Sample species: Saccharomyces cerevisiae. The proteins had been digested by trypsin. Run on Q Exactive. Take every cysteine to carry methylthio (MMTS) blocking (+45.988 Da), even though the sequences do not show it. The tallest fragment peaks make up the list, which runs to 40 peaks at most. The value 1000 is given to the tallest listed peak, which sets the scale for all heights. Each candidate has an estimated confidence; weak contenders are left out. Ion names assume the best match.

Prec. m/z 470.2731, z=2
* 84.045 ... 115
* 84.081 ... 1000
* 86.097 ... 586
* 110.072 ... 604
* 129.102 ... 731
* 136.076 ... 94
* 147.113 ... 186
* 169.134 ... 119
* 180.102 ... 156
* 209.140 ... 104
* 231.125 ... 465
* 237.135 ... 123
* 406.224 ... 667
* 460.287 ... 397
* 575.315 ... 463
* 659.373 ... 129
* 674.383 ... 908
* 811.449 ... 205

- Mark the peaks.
  y4 at 460.287, y5 +D at 575.315, y6 +V at 674.383, y7 +H at 811.449, y7++ at 406.224, int HV-CO at 209.140, int HV at 237.135, imm. K-NH3 at 84.081, imm. L/I at 86.097, imm. H at 110.072

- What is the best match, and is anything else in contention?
  KHVDIATR
Confidence: 99%
Also possible: none in contention